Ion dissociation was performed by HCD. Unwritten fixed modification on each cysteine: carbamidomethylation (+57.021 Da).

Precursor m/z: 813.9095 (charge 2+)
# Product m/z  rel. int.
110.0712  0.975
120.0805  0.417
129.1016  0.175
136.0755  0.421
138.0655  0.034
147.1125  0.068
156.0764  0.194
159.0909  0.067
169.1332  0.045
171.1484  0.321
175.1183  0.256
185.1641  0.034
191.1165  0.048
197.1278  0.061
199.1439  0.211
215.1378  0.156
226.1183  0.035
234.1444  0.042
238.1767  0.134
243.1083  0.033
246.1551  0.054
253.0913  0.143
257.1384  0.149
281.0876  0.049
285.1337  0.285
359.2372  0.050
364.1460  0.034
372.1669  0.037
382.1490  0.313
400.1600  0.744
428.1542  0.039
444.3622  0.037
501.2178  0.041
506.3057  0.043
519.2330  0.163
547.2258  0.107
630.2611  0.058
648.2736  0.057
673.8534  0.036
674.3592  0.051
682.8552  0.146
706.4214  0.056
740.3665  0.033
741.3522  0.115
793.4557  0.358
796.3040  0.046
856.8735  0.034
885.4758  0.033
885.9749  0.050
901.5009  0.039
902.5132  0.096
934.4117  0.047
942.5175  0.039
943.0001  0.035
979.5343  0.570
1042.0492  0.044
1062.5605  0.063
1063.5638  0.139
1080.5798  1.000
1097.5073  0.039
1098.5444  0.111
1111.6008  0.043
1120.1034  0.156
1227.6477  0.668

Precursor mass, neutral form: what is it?
Subtract 1.00728 from the m/z and multiply the result by 2: 1625.804 Da.

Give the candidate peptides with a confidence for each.
FDHFTWSSLFLAR (99%)

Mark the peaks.
  110.0712 immonium H
  120.0805 immonium F
  159.0909 immonium W
  175.1183 y1+
  246.1551 y2+
  253.0913 DH internal
  257.1384 HF-CO internal
  285.1337 HF internal
  359.2372 y3+
  372.1669 a3+
  382.1490 b3-H2O+
  400.1600 b3+
  506.3057 y4+
  519.2330 a4+
  547.2258 b4+
  630.2611 b5-H2O+
  648.2736 b5+
  673.8534 y11-H2O++
  674.3592 y11-H2O++ M+1
  682.8552 y11++
  706.4214 y6+
  740.3665 y12++
  793.4557 y7+
  979.5343 y8+
  1062.5605 y9-H2O+
  1063.5638 y9-NH3+
  1080.5798 y9+
  1227.6477 y10+

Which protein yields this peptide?
Corticosteroid-binding globulin (SERPINA6, P08185), residues 388 to 400.

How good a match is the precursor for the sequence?
m/z (calc) = 813.9068; error = +3.3 ppm.

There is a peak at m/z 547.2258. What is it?
The signal at m/z 547.2258 corresponds to b4+, namely the first 4 residues (FDHF), charge 1+.